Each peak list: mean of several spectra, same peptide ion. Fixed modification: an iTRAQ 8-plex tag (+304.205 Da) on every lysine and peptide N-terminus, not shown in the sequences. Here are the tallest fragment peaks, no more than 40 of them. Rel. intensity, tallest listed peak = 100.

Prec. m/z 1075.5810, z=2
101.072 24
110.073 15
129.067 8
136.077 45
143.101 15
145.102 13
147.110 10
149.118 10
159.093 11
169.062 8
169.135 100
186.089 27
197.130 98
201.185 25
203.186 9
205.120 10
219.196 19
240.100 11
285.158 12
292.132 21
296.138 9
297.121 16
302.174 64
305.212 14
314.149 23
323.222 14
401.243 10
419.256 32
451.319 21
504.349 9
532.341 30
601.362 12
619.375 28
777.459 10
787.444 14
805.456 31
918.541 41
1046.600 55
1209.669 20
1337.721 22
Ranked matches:
1) NLSWLQYQQGQVVPVS [very strong, 99%]
Modified residues: only the fixed ones; Calculated mass: 2149.1475 Da; Explained intensity: 79%; Organism: Escherichia coli; Order taken from the database: Q9-V12, V15-S16
Peaks accounted for: 169.14 = internal VP-CO, 197.13 = internal VP, 302.17 = y3, 1046.60 = b6, 136.08 = Y immonium, 918.54 = b5, 419.26 = b1, 805.46 = b4, 532.34 = b2, 619.38 = b3, 186.09 = internal QG, 101.07 = Q immonium, 314.15 = internal QQG, 1337.72 = b8, 292.13 = internal QY, 1209.67 = b7, 305.21 = whole tag, 787.44 = b4-H2O, 285.16 = internal GQV, 601.36 = b3-H2O, 159.09 = W immonium, 777.46 = a4, 401.24 = y4, 205.12 = y2, 504.35 = a2

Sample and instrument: Sample from Escherichia coli. These are HCD spectra.